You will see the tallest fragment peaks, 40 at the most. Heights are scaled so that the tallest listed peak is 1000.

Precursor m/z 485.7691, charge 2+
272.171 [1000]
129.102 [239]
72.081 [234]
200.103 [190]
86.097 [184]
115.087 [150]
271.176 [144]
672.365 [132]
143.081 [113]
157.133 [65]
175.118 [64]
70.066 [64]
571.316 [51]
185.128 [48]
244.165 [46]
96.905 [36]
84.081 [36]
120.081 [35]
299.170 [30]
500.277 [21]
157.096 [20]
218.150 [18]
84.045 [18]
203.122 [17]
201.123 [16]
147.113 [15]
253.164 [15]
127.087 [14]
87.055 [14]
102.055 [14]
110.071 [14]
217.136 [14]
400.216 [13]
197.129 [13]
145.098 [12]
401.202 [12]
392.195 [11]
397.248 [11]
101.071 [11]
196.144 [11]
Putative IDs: {"AAGVTALDPR": "99%"}
Mods: none; Chemical formula: C41H71N13O14; Monoisotopic mass: 969.5243 Da; Mass error: -0.7 ppm; Intensity explained: 88%; Backbone bonds with an ion: 7 of 9; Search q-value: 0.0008
Identified fragments: 272.171 [y2], 129.102 [int. GV-CO], 72.081 [Imm-V], 200.103 [b3], 86.097 [Imm-L/I], 115.087 [a2], 271.176 [a4], 672.365 [y6], 143.081 [b2], 157.133 [int. AL-CO], 175.118 [y1], 70.066 [Imm-P], 571.316 [y5], 185.128 [int. AL], 299.170 [b4], 500.277 [y4], 157.096 [int. GV], 201.123 [int. VT], 400.216 [b5], 401.202 [int. TALD]

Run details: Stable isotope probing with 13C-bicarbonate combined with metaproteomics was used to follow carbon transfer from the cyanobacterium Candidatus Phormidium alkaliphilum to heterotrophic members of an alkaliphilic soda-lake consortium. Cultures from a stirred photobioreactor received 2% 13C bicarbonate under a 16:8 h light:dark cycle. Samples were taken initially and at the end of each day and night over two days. Sample conditions: organism: cyanobacterial consortium (Candidatus Phormidium alkaliphilum with heterotrophic bacteria); material: cell pellet; treatment: 13C-bicarbonate (2% 13C); setting: stirred photobioreactor, 16:8 h light:dark. The digestion used trypsin. Acquisition details: instrument Q Exactive, fragmentation HCD.